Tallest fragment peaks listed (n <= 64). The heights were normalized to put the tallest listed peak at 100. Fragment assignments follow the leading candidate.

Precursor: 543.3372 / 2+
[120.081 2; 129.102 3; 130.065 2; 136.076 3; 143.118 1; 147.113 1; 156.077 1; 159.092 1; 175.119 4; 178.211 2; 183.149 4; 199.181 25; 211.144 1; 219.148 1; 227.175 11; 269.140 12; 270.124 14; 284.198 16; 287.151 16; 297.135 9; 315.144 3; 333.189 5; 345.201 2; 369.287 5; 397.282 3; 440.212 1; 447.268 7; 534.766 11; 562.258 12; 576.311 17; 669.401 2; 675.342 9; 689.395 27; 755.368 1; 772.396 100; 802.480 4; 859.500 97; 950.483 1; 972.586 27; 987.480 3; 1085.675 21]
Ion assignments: 175.119 is y_1 +R, 447.268 is y_4 +SGK, 576.311 is y_5 +E, 689.395 is y_6 +I, 345.201 is y_6 2+, 802.480 is y_7 +L, 859.500 is y_8 +G, 972.586 is y_9 +L, 227.175 is b_2 +IL, 284.198 is b_3 +G, 397.282 is b_4 +L, 199.181 is a_2, 369.287 is a_4, 1085.675 is precursor
Best match: ILGLIESGKR (prob. 99%)
Calculated mass: 1084.6604 Da
Error: -0.5 ppm
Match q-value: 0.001
Taxon: Trichoplusia ni
Precursor neutral mass: 1084.660 Da
Order taken from the database: S7-K9

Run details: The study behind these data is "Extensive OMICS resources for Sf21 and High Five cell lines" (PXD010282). Species in the dataset: Spodoptera frugiperda and Trichoplusia ni. Sample conditions: strain: High Five; material: cells; extract: tryptic peptides, high pH reversed-phase prefractionated; method: MaxQuant Andromeda peak list, HCD FTMS. Digestion of the proteins employed trypsin. Where isotope peaks gave a fragment's charge, it was converted to its singly charged m/z.